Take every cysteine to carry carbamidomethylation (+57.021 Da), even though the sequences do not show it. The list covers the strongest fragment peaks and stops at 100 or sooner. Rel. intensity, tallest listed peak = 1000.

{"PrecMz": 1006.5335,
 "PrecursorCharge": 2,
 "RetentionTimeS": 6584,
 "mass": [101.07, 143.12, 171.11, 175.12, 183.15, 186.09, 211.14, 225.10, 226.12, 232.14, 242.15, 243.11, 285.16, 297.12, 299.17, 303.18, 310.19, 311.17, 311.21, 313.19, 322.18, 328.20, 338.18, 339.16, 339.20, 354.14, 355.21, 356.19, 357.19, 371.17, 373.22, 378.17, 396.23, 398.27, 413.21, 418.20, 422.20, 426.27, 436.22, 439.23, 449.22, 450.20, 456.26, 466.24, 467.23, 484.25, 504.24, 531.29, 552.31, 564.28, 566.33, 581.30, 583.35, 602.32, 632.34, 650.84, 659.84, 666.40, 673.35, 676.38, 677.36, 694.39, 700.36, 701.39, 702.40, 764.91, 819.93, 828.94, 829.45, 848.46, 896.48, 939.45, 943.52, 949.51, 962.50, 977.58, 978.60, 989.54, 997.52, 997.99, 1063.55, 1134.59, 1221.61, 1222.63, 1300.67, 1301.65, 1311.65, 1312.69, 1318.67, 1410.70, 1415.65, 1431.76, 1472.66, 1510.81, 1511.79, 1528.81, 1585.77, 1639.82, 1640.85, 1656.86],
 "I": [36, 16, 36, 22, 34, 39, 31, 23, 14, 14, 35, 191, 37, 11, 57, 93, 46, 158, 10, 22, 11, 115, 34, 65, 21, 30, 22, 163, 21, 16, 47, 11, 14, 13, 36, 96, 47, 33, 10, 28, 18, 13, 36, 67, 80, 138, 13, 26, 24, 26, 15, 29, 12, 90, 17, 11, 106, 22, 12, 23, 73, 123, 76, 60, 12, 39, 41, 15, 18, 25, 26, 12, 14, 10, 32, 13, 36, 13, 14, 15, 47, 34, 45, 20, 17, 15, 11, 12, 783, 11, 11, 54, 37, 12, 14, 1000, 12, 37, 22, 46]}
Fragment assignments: 175.12 [y1 +R] | 232.14 [y2 +G] | 303.18 [y3 +A] | 418.20 [y4 +D] | 531.29 [y5 +I] | 602.32 [y6 +A] | 701.39 [y7 +V] | 848.46 [y8 +F] | 962.50 [y9 +N] | 1063.55 [y10 +T] | 1134.59 [y11 +A] | 1221.61 [y12 +S] | 1318.67 [y13 +P] | 659.84 [y13(2+)] | 1431.76 [y14 +L] | 1528.81 [y15 +P] | 764.91 [y15(2+)] | 1656.86 [y16 +Q] | 828.94 [y16(2+)] | 186.09 [b2 +AN] | 243.11 [b3 +G] | 356.19 [b4 +L] | 484.25 [b5 +Q] | 581.30 [b6 +P] | 694.39 [b7 +L] | 949.51 [b10 +PSA] | 1300.67 [y13-H2O] | 1301.65 [y13-NH3] | 1510.81 [y15-H2O] | 1511.79 [y15-NH3] | 1639.82 [y16-NH3] | 819.93 [y16-H2O(2+)] | 225.10 [b3-H2O] | 338.18 [b4-H2O] | 339.16 [b4-NH3] | 466.24 [b5-H2O] | 467.23 [b5-NH3] | 564.28 [b6-NH3] | 676.38 [b7-H2O] | 677.36 [b7-NH3] | 328.20 [a4] | 456.26 [a5] | 666.40 [a7] | 997.52 [prec-H2O(2+)] | 143.12 [int GL-CO] | 171.11 [int GL] | 183.15 [int PL-CO] | 211.14 [int PL] | 226.12 [int QP] | 242.15 [int LQ] | 285.16 [int NGL] | 299.17 [int GLQ] | 339.20 [int LQP] | 413.21 [int NGLQ] | 101.07 [Imm-Q] | 829.45 [y16(2+) isotope]
Candidates:
1. ANGLQPLPSATNFVAIDAGR, probability 99%
Error: +1.9 ppm
Intensity explained: 81%
Bonds covered: 18 of 19
Precursor neutral mass: 2011.052 Da

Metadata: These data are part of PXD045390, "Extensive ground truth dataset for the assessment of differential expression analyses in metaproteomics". Protease: trypsin. Fragmentation by HCD; spectra measured on Orbitrap Exploris 480.